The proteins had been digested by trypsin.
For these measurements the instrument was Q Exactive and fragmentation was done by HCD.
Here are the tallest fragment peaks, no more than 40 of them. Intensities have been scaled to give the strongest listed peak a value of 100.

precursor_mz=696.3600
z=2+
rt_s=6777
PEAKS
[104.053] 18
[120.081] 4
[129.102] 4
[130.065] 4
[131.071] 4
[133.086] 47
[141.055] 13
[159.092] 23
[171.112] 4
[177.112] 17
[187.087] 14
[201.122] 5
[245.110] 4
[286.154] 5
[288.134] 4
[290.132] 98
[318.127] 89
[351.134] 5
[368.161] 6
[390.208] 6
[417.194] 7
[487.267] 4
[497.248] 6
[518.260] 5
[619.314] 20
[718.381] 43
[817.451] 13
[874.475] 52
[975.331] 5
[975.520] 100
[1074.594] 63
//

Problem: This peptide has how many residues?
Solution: A total of 13 residues.

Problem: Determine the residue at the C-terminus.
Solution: That is arginine (R).

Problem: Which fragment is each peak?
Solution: 390.208 y4, 619.314 y6, 718.381 y7, 817.451 y8, 874.475 y9, 975.520 y10, 1074.594 y11, 318.127 b2, 417.194 b3, 290.132 a2, 201.122 int. VT, 286.154 int. WV, 104.053 immonium M, 159.092 immonium W

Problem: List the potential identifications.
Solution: MWVTGVVTQGASR [near certain, 99%]

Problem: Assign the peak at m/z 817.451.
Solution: The signal at m/z 817.451 is annotated y8: the last 8 residues (VVTQGASR), charge 1+.

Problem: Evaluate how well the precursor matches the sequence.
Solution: We calculate m/z 696.3586, so the error is +2.0 ppm.

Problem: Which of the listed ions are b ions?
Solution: b2 and b3.